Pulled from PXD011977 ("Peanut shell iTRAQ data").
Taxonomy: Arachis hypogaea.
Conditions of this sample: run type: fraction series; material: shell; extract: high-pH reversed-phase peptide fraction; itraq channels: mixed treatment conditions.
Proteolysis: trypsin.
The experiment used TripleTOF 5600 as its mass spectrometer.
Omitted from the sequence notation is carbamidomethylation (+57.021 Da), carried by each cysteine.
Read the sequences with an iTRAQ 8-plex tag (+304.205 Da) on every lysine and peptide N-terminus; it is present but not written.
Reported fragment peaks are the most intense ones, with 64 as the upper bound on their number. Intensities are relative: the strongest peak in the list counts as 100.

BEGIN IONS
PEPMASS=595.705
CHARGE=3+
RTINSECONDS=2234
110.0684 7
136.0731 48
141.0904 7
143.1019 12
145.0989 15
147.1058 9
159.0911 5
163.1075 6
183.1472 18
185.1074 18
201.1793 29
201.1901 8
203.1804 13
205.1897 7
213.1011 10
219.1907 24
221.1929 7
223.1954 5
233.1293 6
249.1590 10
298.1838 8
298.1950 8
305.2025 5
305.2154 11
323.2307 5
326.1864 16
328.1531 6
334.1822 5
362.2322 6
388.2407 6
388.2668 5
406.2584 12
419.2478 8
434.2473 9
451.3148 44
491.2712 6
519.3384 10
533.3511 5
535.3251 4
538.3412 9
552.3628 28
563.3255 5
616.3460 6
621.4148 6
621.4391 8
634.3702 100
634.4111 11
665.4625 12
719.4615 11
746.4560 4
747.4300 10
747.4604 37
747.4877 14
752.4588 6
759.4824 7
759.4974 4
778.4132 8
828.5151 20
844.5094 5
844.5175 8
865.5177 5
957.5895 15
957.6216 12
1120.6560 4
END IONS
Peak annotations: 451.3148 -> y(1), 552.3628 -> y(2), 665.4625 -> y(3), 828.5151 -> y(4), 406.2584 -> b(1), 519.3384 -> b(2), 634.3702 -> b(3), 747.4604 -> b(4), 844.5094 -> b(5), 957.5895 -> b(6), 1120.6560 -> b(7), 719.4615 -> a(4), 136.0731 -> immonium Y
Peptide matches:
1. TLDIPIYITK [almost certain, 99%]
Mods: only the fixed ones | Molecular formula: C70[13C]14H141N17[15N]2O22 | Calculated mass: 1784.0909 Da | Share of listed intensity explained: 43% | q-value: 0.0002 | Residues whose order the peaks leave open: none